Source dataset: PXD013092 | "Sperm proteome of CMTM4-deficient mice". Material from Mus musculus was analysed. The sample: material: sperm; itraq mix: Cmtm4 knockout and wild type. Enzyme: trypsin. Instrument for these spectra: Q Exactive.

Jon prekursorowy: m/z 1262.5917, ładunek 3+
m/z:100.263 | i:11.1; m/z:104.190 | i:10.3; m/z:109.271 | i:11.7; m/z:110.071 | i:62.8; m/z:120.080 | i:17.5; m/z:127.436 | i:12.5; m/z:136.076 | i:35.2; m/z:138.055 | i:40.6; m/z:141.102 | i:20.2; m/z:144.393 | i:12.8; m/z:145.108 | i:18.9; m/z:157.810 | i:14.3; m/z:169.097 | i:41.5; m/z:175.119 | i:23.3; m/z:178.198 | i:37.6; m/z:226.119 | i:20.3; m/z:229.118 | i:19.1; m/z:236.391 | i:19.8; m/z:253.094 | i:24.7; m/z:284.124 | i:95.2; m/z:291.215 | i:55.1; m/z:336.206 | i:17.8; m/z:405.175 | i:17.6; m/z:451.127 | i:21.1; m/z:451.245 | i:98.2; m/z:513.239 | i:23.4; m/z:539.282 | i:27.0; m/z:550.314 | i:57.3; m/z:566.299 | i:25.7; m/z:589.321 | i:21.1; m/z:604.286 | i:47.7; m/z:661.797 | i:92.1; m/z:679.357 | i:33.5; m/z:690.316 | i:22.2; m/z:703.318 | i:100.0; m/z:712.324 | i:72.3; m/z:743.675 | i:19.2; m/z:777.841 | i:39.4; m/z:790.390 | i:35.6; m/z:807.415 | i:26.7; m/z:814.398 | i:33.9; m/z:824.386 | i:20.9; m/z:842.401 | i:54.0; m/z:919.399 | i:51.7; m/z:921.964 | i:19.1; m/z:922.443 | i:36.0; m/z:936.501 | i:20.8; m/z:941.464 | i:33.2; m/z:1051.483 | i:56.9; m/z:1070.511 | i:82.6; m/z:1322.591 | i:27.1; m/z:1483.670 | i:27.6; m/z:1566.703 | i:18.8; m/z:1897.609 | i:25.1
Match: (itraq4)-AHC(cam)LSEVEHDTMPADLPAIAADFVEDQEVC(cam)K(itraq4) (0.99)
Calculated mass: 3784.7626 Da | Explained intensity: 74% | Bonds covered: 16 of 30 | Species: Mus musculus
Peak identities:
703.32  b11-18^2
451.25  y2
284.12  internal PAD
661.80  b10^2
1070.51  b8
712.32  b11^2
110.07  H immonium
550.31  y3
1051.48  y7
291.22  y1
842.40  b6
919.40  b15^2
604.29  b9^2
169.10  internal PA
777.84  b12^2
922.44  y6
790.39  y5-17
814.40  a6
679.36  y4
941.46  b7
1322.59  b10
539.28  internal PAIAAD
807.42  y5
253.09  internal HD
513.24  b3
824.39  b6-18
141.10  internal PA-28
229.12  internal EV
145.11  cleaved tag
405.18  internal AADF
120.08  F immonium